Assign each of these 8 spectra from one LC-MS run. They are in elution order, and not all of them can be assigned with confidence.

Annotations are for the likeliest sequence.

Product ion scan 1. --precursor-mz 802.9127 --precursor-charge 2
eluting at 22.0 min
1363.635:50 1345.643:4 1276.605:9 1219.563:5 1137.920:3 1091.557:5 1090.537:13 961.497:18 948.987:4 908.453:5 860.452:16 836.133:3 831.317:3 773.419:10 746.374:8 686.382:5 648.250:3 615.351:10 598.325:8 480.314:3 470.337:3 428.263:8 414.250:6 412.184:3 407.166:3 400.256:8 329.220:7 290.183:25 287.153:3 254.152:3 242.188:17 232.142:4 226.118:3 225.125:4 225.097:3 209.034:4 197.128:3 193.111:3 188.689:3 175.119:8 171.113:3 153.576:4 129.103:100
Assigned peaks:
175.12  y1
615.35  y5
686.38  y6
773.42  y7
860.45  y8
961.50  y9
1090.54  y10
1219.56  y11
1276.61  y12
1363.64  y13
746.37  y14 2+
242.19  b2
329.22  b3
598.33  y5-NH3
1345.64  y13-H2O
197.13  internal PV
Matches:
- LKSGEETSSAPVE[Methyl]TR (65%)
- LKSGEETSSAPVETR[Methyl] (10%)
Observed mass: 1603.811 Da

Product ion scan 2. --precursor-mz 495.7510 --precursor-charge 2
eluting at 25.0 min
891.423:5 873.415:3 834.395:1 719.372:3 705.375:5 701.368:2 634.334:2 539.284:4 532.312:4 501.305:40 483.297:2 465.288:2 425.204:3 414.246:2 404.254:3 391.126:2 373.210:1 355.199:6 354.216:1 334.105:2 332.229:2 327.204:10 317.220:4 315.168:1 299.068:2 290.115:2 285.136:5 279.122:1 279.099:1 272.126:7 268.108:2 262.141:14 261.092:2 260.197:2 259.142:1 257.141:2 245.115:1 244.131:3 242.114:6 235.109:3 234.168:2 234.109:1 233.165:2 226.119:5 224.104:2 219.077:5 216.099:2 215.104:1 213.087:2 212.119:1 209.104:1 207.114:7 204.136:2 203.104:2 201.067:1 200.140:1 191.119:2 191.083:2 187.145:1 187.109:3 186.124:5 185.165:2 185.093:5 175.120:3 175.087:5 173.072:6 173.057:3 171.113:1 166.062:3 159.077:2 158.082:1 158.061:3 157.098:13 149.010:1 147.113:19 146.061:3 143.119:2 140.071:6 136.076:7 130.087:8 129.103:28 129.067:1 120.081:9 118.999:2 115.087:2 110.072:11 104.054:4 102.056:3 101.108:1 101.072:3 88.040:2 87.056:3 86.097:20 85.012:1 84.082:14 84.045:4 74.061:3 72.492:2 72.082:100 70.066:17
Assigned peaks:
147.11  y1
260.20  y2
317.22  y3
404.25  y4
501.31  y5
719.37  y6
834.40  y7
891.42  y8
157.10  b2
272.13  b3
130.09  y1-NH3
483.30  y5-H2O
701.37  y6-H2O
873.42  y8-H2O
129.10  a2
244.13  a3
143.12  internal GI-CO
171.11  internal GI
173.06  internal GD
185.09  internal PS
224.10  internal PSG-H2O
242.11  internal PSG
334.11  internal DW[Dioxidation]
355.20  internal PSGI
391.13  internal GDW[Dioxidation]
70.07  Imm-P
72.08  Imm-V
84.08  Imm-K-NH3
86.10  Imm-L/I
88.04  Imm-D
101.11  Imm-K
Matches:
- VGDW[Dioxidation]PSGIK (90%)
Mods: dioxidation on W4 | Intensity explained: 61% | Observed mass: 989.487 Da

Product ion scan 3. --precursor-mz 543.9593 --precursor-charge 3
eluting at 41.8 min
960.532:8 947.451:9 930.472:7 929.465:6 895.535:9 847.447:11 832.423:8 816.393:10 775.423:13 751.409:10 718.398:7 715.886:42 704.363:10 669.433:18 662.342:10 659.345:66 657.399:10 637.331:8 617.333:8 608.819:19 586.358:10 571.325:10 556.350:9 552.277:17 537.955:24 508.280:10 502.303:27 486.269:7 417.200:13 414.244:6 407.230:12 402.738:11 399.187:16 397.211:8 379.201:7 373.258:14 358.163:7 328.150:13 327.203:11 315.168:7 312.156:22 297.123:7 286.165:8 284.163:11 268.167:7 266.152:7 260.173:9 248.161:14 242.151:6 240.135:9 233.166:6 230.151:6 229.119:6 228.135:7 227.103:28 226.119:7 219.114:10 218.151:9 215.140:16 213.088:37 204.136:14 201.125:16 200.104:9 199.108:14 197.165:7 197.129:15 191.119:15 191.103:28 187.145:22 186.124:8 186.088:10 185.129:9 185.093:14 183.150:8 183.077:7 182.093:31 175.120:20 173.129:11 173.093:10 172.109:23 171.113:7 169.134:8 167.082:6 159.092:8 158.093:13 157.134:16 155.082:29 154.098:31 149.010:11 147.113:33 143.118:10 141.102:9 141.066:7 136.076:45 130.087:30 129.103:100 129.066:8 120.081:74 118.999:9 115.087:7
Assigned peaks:
260.17  y2
373.26  y3
502.30  y4
617.33  y5
704.36  y6
832.42  y7
947.45  y8
552.28  y9 2+
608.82  y10 2+
659.35  y11 2+
715.89  y12 2+
751.41  y13 2+
200.10  b2
414.24  b4
182.09  b2-H2O
183.08  b2-NH3
397.21  b4-NH3
172.11  a2
537.96  p-H2O 3+
358.16  internal DEI
486.27  internal TIRD
Matches:
- QAITIRDQSDEIAR[Methyl] (30%)
- QAITIRDQSDE[Methyl]IAR (25%)
Observed mass: 1628.856 Da

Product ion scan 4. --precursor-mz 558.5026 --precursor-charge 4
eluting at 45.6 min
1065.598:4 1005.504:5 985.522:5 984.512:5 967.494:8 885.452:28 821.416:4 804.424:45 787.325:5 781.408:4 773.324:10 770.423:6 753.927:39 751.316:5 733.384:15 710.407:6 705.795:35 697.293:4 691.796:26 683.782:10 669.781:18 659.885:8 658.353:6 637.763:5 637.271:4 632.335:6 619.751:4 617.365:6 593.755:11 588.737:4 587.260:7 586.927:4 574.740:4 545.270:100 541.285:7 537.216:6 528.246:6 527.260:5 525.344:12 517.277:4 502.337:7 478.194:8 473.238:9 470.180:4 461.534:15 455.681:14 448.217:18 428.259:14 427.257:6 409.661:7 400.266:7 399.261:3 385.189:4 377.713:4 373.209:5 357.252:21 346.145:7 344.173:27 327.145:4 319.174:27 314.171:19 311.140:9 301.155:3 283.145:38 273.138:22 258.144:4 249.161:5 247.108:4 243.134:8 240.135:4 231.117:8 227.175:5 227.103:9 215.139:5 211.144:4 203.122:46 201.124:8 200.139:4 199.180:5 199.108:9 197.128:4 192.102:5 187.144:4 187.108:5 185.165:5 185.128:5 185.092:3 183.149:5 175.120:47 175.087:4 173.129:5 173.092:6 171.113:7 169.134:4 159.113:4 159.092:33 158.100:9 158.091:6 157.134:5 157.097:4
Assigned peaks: no ion series assigned
Matches: no reliable match
Observed mass: 2229.981 Da

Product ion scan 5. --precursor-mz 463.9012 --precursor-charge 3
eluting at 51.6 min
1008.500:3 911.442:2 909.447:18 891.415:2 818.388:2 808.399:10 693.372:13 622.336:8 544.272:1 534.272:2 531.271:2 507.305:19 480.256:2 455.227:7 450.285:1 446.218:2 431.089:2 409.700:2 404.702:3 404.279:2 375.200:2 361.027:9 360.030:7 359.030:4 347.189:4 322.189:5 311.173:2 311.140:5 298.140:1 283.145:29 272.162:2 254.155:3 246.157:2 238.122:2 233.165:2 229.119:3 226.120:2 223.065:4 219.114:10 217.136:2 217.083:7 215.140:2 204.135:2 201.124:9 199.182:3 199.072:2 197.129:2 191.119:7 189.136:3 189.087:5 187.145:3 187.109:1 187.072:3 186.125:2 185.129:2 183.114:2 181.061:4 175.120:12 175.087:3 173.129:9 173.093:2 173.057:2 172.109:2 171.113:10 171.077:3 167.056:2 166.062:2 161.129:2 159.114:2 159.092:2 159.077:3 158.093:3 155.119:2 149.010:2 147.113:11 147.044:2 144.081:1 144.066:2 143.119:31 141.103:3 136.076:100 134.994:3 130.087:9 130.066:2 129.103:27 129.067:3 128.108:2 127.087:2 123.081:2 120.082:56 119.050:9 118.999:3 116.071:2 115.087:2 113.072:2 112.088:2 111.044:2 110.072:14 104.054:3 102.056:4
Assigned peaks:
175.12  y1
322.19  y2
450.29  y3
507.31  y4
254.16  y4 2+
622.34  y5
693.37  y6
347.19  y6 2+
808.40  y7
404.70  y7 2+
909.45  y8
455.23  y8 2+
311.14  b2
158.09  y1-NH3
446.22  y8-H2O 2+
531.27  y10-H2O 2+
283.15  a2
143.12  internal AV-CO
159.08  internal DA-CO
171.11  internal AV
173.06  internal DG
173.13  internal VT-CO
183.11  internal VT-H2O
186.13  internal GK
187.07  internal DA
189.09  internal TD-CO
191.12  internal FA-CO
199.07  internal TD-H2O
201.12  internal VT
217.08  internal TD
219.11  internal FA
272.16  internal AVT
112.09  Imm-R-NH3
120.08  Imm-F
136.08  Imm-Y
Matches:
- YFAVTDADGKFR (99%)
Mods: none | Intensity explained: 65% | Observed mass: 1388.682 Da

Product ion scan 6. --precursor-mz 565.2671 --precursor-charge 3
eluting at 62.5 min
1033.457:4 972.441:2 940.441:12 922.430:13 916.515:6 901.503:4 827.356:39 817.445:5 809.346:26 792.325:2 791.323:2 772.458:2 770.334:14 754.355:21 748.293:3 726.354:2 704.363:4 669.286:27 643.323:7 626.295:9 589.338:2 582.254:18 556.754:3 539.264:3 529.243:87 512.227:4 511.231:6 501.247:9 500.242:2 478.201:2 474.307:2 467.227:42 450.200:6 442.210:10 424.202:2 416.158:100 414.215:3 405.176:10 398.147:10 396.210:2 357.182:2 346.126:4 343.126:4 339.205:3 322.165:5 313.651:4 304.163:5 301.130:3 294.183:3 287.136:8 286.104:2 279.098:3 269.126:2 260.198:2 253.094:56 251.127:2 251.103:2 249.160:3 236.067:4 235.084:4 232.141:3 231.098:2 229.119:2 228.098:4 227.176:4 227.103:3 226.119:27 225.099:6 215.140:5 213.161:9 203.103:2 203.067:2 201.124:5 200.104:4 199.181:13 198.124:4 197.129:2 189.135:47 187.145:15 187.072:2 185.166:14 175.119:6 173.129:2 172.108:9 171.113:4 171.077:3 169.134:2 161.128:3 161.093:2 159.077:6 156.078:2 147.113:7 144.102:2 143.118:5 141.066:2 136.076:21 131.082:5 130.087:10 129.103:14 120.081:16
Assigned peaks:
189.14  y1
304.16  y2
467.23  y3
582.25  y4
669.29  y5
770.33  y6
827.36  y7
940.44  y8
253.09  b2
416.16  b3
529.24  b4
626.30  b5
313.65  b5 2+
754.36  b6
172.11  y1-NH3
287.14  y2-NH3
450.20  y3-NH3
809.35  y7-H2O
405.18  y7-H2O 2+
922.43  y8-H2O
235.08  b2-H2O
398.15  b3-H2O
511.23  b4-H2O
225.10  a2
501.25  a4
131.08  internal GT-CO
141.07  internal GT-H2O
143.12  internal LG-CO
159.08  internal GT
171.11  internal LG
198.12  internal PQ-CO
203.07  internal SD
226.12  internal PQ
251.10  internal DY-CO
279.10  internal DY
301.13  internal HY
339.21  internal LPQ
414.22  internal HYL
136.08  Imm-Y
Matches:
- DHYLPQLGTSDYDR[Methyl] (80%)
- DHYLPQLGTSDYD[Methyl]R (5%)
Observed mass: 1692.779 Da

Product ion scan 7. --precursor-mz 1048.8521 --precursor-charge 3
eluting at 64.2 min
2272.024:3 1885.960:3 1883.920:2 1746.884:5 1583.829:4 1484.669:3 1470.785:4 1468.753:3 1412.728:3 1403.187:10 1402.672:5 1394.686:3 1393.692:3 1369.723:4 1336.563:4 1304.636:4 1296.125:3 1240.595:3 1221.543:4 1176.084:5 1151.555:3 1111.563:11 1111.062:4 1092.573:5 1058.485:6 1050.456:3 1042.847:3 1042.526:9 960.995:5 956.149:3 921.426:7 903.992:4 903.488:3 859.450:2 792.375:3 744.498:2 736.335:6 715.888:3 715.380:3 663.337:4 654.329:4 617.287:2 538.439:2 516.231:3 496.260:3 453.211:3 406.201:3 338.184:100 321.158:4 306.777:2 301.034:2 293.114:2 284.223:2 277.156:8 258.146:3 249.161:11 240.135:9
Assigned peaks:
338.18  y2
453.21  y3
736.34  y6
496.26  y8 2+
715.38  y12 2+
903.49  y15 2+
961.00  y16 2+
1042.53  y17 2+
1111.06  y18 2+
1304.64  y21 2+
277.16  b2
406.20  b3
663.34  b5
792.38  b6
921.43  b7
1058.49  b8
1221.54  b9
1336.56  b10
1402.67  b23 2+
321.16  y2-NH3
1412.73  y12-NH3
1296.13  y21-NH3 2+
1393.69  b23-H2O 2+
249.16  a2
240.14  internal EK-H2O
258.15  internal EK
293.11  internal YE
516.23  internal EKEE
715.89  y12 2+ iso1
903.99  y15 2+ iso1
1111.56  y18 2+ iso1
Matches:
- IYEKEEEHYDFTKPLVEVRPGEDYR as its M+3 isotope (99%)
Mods: none | Intensity explained: 73% | Observed mass: 3143.534 Da (M+3 peak)

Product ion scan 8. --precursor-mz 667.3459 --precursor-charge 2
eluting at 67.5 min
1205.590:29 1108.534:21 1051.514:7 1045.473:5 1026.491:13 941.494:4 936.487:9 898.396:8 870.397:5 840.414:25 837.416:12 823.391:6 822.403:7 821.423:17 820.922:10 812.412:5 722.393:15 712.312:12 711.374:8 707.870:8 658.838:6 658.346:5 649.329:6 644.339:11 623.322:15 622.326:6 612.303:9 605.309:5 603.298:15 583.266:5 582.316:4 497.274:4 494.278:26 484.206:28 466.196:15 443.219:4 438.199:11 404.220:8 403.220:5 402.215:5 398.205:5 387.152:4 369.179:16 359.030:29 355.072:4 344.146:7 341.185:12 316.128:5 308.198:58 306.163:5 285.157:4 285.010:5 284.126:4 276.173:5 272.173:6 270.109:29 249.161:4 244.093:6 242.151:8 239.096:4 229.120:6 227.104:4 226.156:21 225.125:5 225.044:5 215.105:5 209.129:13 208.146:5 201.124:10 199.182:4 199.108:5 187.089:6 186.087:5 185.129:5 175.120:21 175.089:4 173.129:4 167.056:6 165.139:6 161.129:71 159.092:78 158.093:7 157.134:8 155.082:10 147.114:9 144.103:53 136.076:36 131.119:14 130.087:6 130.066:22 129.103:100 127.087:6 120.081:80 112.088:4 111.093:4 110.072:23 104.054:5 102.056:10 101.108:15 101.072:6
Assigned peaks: no ion series assigned
Matches: unknown
Observed mass: 1332.677 Da

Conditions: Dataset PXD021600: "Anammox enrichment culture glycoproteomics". Species listed for the study: Candidatus Kuenenia stuttgartensis and Candidatus Brocadia sapporoensis. The sample: material: enrichment culture biomass. The protease used was trypsin. Measured on Q Exactive (HCD).